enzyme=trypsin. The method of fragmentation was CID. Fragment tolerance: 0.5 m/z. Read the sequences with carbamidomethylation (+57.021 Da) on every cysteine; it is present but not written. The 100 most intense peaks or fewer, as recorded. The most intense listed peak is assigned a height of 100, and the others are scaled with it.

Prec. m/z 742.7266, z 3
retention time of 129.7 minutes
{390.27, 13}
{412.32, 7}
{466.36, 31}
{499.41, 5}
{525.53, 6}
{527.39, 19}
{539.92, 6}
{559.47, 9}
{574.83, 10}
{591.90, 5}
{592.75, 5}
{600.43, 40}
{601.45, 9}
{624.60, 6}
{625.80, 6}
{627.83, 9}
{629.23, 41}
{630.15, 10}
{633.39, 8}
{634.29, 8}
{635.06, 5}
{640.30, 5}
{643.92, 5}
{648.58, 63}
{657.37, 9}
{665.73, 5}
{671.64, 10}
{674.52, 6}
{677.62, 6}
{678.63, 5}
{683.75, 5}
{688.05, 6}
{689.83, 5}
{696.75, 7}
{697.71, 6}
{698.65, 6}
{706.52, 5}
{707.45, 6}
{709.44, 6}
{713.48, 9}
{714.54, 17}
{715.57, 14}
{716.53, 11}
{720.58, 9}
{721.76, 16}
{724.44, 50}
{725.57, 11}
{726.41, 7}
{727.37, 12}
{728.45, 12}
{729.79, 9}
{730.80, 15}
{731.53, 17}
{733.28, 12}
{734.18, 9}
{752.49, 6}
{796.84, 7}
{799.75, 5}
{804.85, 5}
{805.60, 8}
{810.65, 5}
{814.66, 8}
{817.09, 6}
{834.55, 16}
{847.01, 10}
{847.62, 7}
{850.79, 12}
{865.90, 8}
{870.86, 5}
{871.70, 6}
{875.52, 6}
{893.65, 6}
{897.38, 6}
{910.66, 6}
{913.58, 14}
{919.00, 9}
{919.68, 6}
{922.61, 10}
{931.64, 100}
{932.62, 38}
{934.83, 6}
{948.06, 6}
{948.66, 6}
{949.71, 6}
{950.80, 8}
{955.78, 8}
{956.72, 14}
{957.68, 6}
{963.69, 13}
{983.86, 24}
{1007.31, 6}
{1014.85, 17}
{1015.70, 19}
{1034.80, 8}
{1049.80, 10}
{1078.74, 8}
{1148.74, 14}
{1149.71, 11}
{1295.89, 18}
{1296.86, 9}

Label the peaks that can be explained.
390.27 = y3, 600.43 = y5, 834.55 = y7, 931.64 = y8, 466.36 = y8(2+), 1078.74 = y9, 539.92 = y9(2+), 850.79 = y15(2+), 956.72 = y17(2+), 1049.80 = y19(2+), 527.39 = b5, 624.60 = b6, 963.69 = b9, 1034.80 = b10, 1148.74 = b11, 574.83 = b11(2+), 1295.89 = b12, 648.58 = b12(2+), 919.00 = b17(2+), 913.58 = y8-H2O, 731.53 = b14-H2O(2+), 601.45 = y5 iso1, 932.62 = y8 iso1, 1149.71 = b11 iso1, 1296.86 = b12 iso1

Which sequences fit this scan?
#1 KGEVLPLPEANFPSFPLPHH (confidence 99%)

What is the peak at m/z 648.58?
That's b12(2+) at m/z 648.58, in other words the first 12 residues (KGEVLPLPEANF), charge 2+.

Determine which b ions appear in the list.
b5, b6, b9, b10, b11, b12 and b17.

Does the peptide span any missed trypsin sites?
1; cleavage was missed after K1.